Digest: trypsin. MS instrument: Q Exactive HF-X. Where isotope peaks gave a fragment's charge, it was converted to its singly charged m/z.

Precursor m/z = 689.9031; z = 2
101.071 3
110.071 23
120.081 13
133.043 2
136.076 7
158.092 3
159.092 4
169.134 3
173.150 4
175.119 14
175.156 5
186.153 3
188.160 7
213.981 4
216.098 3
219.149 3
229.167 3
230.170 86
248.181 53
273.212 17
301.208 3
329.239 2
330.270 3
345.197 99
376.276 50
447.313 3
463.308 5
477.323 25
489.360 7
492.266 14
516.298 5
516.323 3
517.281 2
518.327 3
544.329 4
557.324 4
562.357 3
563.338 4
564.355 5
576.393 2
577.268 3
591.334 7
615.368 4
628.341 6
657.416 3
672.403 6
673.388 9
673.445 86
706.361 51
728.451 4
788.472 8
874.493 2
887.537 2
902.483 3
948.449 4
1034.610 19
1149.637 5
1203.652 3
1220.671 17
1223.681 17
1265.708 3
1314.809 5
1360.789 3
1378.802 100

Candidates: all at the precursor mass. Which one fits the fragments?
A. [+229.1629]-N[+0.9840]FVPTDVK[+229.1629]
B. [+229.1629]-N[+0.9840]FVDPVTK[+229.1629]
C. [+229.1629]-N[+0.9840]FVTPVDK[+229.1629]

B, sequence [+229.1629]-N[+0.9840]FVDPVTK[+229.1629]. Totals of matched b and y ions: 7 for A, 12 for B and 7 for C.

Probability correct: 0.99
What each peak is: imm F (120.081) | cleaved tag (230.170) | b_1 (345.197) | y_1 (376.276) | y_2 (477.323) | b_2 (492.266) | a_3 (563.338) | y_3 (576.393) | b_3 (591.334) | y_4 (673.445) | b_4 (706.361) | y_5 (788.472) | a_6 (874.493) | y_6 (887.537) | b_6 (902.483) | y_7 (1034.610) | precursor (1378.802)